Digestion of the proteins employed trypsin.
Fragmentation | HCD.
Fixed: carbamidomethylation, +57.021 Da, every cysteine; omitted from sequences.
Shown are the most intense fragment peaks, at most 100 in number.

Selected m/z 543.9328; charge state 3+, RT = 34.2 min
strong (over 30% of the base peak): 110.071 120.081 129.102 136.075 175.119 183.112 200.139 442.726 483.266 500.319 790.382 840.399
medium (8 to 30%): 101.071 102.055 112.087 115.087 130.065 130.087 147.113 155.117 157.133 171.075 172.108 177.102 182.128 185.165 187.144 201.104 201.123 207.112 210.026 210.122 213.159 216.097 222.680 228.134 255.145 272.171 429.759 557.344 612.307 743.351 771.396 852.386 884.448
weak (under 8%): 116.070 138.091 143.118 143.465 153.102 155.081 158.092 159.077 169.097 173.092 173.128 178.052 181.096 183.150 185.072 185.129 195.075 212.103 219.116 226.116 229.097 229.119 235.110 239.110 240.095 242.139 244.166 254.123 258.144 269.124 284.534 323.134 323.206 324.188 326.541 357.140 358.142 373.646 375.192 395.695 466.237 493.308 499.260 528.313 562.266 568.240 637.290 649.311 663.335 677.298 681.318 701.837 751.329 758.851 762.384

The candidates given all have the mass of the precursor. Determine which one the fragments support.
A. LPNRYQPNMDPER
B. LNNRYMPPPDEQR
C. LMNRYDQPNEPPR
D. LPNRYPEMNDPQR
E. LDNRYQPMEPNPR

Answer: E
How many b and y ions does each candidate match? 2 for A, 4 for B, 5 for C, 2 for D and 12 for E.

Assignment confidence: 0.99
Peak labels: y1 175.119; y2 272.171; y4 483.266; y4 2+ 242.139; y5 612.307; y6 743.351; y7 840.399; y12 2+ 758.851; b2 229.119; b4 499.260; b6 790.382; b6 2+ 395.695; y1-NH3 158.092; y2-NH3 255.145; y4-NH3 466.237; a2 201.123; a6 762.384; internal PME 358.142; imm(Q) 101.071; imm(E) 102.055; imm(R-NH3) 112.087; imm(Y) 136.075